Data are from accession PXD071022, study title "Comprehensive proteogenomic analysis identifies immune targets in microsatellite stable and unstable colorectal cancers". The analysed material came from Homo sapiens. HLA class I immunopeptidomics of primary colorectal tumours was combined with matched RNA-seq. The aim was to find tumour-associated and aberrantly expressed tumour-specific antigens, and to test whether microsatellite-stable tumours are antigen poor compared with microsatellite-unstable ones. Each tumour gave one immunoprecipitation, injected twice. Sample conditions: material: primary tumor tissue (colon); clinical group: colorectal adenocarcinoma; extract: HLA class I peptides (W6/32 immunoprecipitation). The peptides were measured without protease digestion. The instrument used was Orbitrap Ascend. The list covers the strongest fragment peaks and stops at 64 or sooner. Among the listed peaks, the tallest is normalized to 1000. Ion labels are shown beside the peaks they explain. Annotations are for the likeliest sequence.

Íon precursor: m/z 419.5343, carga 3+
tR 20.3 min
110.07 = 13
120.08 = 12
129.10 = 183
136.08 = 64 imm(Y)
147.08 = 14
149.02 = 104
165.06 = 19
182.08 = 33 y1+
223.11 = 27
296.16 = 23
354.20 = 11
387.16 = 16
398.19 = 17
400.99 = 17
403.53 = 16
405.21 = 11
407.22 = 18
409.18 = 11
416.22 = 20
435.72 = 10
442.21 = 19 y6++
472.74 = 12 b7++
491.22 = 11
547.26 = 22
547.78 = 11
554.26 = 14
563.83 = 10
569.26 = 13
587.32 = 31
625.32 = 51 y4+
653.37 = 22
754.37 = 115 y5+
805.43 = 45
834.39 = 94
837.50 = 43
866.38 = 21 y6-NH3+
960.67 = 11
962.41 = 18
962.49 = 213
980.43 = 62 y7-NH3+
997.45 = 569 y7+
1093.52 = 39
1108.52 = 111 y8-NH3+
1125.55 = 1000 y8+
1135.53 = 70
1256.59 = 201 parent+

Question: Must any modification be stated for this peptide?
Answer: No modifications to list.

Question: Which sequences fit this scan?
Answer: MKNEERRMY, probability 99%

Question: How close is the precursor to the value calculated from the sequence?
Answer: m/z (calc) = 419.5340; error = +0.7 ppm.

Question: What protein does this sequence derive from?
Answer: HMG box-containing protein 1 (HBP1, O60381), residues 475 to 483.

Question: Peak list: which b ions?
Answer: b7.

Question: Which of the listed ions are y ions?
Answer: y1, y4, y5, y6, y7 and y8.